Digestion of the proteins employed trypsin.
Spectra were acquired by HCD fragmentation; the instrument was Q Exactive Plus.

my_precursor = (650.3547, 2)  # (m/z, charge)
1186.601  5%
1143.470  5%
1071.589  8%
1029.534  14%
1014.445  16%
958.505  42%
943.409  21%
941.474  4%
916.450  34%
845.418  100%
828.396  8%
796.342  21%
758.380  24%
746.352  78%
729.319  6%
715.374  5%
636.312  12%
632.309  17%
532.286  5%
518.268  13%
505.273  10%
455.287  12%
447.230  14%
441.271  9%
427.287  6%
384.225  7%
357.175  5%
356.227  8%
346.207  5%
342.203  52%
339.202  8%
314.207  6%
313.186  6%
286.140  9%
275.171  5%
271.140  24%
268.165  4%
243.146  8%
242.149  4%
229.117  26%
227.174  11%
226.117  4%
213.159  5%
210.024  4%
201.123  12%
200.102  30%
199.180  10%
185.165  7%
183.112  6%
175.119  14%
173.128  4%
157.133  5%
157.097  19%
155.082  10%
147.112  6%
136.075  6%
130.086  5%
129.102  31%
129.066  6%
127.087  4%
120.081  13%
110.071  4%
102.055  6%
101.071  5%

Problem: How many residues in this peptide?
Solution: Number of residues: 12.

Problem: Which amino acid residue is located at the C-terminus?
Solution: Arginine (R).

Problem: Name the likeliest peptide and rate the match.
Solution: LDILVNNAGTNR [confident, 99%]

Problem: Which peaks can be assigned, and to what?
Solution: 175.119 y(1) | 185.165 LV-CO internal | 199.180 IL-CO internal | 201.123 a(2) | 213.159 LV internal | 227.174 IL internal | 229.117 b(2) | 314.207 a(3) | 342.203 b(3) | 441.271 DILV internal | 447.230 y(4) | 455.287 b(4) | 518.268 y(5) | 632.309 y(6) | 729.319 y(7)-NH3 | 746.352 y(7) | 828.396 y(8)-NH3 | 845.418 y(8) | 941.474 y(9)-NH3 | 958.505 y(9) | 1071.589 y(10)
Probably co-isolated: GAAALASPEWAGAK (2+, m/z 650.34): 129.066 b(2) | 147.112 y(1) | 200.102 b(3) | 271.140 b(4) | 275.171 y(3) | 346.207 y(4) | 384.225 b(5) | 532.286 y(5) | 758.380 y(7) | 916.450 y(9) | 1029.534 y(10)